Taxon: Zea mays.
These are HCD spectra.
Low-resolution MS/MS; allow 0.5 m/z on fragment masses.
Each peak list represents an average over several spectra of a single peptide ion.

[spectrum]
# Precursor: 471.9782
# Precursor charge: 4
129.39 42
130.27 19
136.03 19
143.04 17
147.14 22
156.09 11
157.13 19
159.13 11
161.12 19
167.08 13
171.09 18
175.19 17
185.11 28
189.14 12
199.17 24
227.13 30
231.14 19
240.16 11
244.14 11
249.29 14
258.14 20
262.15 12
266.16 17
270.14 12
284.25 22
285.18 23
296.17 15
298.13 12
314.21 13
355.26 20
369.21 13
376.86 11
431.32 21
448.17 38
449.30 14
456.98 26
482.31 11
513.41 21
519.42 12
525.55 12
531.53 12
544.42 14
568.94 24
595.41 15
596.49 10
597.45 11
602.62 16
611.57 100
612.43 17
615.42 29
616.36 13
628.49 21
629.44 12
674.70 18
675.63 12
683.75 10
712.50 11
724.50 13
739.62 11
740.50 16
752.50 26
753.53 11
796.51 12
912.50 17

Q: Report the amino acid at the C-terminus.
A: That is lysine (K).

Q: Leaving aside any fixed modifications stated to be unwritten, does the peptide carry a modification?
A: Yep: carbamidomethylation on C10.

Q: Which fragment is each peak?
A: 147.14 -> y(1) +K, 284.25 -> y(2) +H, 431.32 -> y(3) +F, 544.42 -> y(4) +I, 615.42 -> y(5) +A, 752.50 -> y(6) +H, 912.50 -> y(7) +C[+57.0215], 513.41 -> y(8)++ +I, 628.49 -> y(10)++ +TE, 189.14 -> b(2) +TS, 597.45 -> y(5)-H2O, 258.14 -> b(3)-H2O, 355.26 -> b(4)-H2O, 161.12 -> a(2), 616.36 -> y(5) 13C, 753.53 -> y(6) 13C

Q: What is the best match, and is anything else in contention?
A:
  TSSPEQTEIC[+57.0215]HAIFHK | almost certain

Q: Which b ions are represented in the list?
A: b2.